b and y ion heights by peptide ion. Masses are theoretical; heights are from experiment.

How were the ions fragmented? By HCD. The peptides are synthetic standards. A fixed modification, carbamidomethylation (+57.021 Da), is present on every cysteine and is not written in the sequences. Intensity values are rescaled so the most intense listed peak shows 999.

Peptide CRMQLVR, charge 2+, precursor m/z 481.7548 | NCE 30
BEGIN PEAKS
	175.119:999 "y1"
	274.187:59 "y2"
	288.623:118 "b4^2+"
	317.139:50 "b2"
	345.165:108 "b5^2+"
	387.271:51 "y3"
	515.330:122 "y4"
	576.238:225 "b4"
	646.370:418 "y5"
	689.322:419 "b5"
	788.391:508 "b6"
END PEAKS

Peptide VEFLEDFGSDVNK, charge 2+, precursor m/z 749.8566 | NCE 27
BEGIN PEAKS
	147.113:51 "y1"
	229.118:999 "b2"
	261.156:299 "y2"
	360.224:87 "y3"
	376.187:648 "b3"
	383.690:4 "y7^2+"
	475.251:77 "y4"
	489.271:111 "b4"
	505.725:11 "y9^2+"
	562.283:96 "y5"
	618.313:57 "b5"
	619.305:392 "y6"
	635.801:160 "y11^2+"
	700.322:16 "y12^2+"
	733.340:51 "b6"
	766.373:337 "y7"
	880.409:33 "b7"
	881.400:558 "y8"
	937.430:9 "b8"
	1010.443:868 "y9"
	1024.462:5 "b9"
	1123.527:400 "y10"
	1139.489:17 "b10"
	1238.558:13 "b11"
	1270.595:517 "y11"
	1352.600:6 "b12"
	1399.638:47 "y12"
END PEAKS

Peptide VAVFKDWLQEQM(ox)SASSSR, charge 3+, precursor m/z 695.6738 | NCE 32
BEGIN PEAKS
	171.113:887 "b2"
	175.119:237 "y1"
	262.151:95 "y2"
	270.181:283 "b3"
	349.183:143 "y3"
	436.215:558 "y4"
	507.252:610 "y5"
	594.284:999 "y6"
	660.372:148 "b6"
	741.320:533 "y7"
	834.886:100 "y14^2+"
	846.451:252 "b7"
	869.378:349 "y8"
	908.420:244 "y15^2+"
	959.535:222 "b8"
	993.473:180 "y17^2+"
	998.421:299 "y9"
	1087.594:122 "b9"
	1126.479:152 "y10"
END PEAKS